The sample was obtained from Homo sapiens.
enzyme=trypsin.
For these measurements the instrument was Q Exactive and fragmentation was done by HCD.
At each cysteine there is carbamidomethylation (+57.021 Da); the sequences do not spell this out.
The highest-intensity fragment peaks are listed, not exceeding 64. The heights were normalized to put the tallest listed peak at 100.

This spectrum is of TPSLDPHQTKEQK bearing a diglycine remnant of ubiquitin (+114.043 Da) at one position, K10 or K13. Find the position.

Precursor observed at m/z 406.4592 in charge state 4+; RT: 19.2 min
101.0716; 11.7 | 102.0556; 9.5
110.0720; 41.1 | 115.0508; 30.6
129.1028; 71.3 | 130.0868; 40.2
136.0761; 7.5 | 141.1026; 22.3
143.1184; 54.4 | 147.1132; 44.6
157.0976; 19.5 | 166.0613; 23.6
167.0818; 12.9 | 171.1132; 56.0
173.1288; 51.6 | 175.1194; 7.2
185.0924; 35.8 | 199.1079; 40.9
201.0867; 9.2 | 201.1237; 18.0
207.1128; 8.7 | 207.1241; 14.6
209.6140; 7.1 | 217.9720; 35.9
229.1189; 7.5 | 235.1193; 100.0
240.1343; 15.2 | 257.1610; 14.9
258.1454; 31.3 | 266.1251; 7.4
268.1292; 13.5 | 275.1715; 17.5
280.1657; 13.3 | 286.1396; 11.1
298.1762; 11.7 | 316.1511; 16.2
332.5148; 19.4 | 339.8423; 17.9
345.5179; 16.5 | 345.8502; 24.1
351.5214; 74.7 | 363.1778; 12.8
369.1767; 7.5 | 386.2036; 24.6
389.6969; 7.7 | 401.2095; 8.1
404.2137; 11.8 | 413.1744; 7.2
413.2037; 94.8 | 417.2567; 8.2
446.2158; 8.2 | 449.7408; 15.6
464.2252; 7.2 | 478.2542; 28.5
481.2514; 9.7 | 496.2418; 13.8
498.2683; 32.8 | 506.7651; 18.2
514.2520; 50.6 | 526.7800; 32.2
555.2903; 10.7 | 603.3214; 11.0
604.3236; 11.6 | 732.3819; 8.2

The fragment evidence, y1+ at 147.1132, y2+ at 275.1715 and y3+ at 404.2137, agrees with K10 but not with K13. The position is K10, as in TPSLDPHQTK(+114.04)EQK.

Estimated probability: 0.99
Identified fragments: y1+ +K (147.1132); y2+ +Q (275.1715); y3+ +E (404.2137); y7++ (506.7651); y8++ +P (555.2903); b2+ +TP (199.1079); b3+ +S (286.1396); b5+ +LD (514.2520); y1-H2O+ (129.1028); y1-NH3+ (130.0868); y2-H2O+ (257.1610); y3-H2O+ (386.2036); b3-H2O+ (268.1292); b5-H2O+ (496.2418); a2+ (171.1132); a3+ (258.1454); int. PSL-H2O (280.1657); int. PSL (298.1762); int. SLD (316.1511); int. PHQ (363.1778); int. PSLD (413.2037); int. PHQT (464.2252); imm Q (101.0716); imm E (102.0556); imm H (110.0720)